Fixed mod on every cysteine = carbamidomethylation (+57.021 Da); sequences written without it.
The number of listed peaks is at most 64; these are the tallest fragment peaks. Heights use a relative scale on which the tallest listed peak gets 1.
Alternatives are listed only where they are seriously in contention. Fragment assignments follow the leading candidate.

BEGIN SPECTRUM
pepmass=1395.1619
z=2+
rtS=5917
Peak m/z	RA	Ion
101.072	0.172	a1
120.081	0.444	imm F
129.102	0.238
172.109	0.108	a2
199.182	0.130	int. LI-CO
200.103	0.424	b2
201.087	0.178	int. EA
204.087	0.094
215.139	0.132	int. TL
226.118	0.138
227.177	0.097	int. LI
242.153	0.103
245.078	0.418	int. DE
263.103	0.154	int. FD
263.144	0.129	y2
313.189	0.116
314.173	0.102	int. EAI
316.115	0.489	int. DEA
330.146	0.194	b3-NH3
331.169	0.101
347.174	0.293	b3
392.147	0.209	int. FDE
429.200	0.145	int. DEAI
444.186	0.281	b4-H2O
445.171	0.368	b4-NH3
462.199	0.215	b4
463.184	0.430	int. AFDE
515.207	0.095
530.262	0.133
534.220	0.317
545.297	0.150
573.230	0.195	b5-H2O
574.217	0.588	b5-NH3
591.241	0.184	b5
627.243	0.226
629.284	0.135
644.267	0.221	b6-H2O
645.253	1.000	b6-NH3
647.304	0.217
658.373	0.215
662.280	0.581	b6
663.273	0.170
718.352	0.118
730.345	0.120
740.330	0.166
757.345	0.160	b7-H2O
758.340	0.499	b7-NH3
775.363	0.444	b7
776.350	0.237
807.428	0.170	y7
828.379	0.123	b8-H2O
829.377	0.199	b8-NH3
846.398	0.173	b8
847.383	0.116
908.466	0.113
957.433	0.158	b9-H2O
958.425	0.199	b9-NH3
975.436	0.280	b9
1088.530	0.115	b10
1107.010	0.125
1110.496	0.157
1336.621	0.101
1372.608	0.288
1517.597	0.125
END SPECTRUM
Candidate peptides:
1. QAFDEAIAELDTLGEESYKDSTLIM [very strong, 99%]
Mods: none | Precursor error: +3.3 ppm | Matched intensity: 72% | Bonds covered: 11 of 24 | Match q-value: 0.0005 | Protein match: 14-3-3 domain-containing protein (AXG93_1130s1190, A0A176VJA6) | Observed mass: 2788.309 Da | Cleavage: one end was not made by the enzyme

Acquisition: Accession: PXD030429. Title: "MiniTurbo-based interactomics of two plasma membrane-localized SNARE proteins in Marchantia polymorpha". Sample species: Marchantia polymorpha. The proteins underwent trypsin digestion. The fragmentation method was HCD, and the measurements were made on Q Exactive.